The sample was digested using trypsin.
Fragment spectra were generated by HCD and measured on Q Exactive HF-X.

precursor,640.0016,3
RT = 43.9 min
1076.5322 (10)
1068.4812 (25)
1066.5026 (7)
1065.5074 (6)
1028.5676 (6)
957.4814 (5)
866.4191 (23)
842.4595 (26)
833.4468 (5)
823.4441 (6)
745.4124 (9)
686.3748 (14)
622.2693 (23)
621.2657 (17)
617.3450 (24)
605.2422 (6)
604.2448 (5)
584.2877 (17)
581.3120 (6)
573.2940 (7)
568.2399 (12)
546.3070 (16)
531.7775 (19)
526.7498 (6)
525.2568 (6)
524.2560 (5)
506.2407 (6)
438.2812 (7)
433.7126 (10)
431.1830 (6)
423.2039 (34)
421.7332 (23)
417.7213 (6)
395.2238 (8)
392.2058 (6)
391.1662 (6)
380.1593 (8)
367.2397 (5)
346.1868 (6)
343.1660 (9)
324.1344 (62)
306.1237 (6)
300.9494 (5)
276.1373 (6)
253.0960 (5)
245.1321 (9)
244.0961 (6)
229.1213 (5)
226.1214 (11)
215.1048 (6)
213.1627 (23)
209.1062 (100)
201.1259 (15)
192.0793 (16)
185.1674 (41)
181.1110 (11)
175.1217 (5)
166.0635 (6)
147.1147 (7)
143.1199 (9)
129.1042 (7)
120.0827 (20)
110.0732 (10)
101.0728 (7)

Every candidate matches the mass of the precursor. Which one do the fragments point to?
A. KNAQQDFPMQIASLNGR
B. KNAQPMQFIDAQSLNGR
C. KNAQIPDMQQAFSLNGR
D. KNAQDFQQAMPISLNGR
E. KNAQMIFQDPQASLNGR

Choice E, KNAQMIFQDPQASLNGR.

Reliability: firm
Peak identities:
m/z 101.0728: imm. Q
m/z 120.0827: imm. F
m/z 175.1217: y1
m/z 226.1214: b2-NH3
m/z 346.1868: y3
m/z 421.7332: y8++
m/z 546.3070: y5
m/z 573.2940: b5
m/z 617.3450: y6
m/z 686.3748: b6
m/z 745.4124: y7
m/z 833.4468: b7
m/z 842.4595: y8
m/z 957.4814: y9
m/z 1076.5322: b9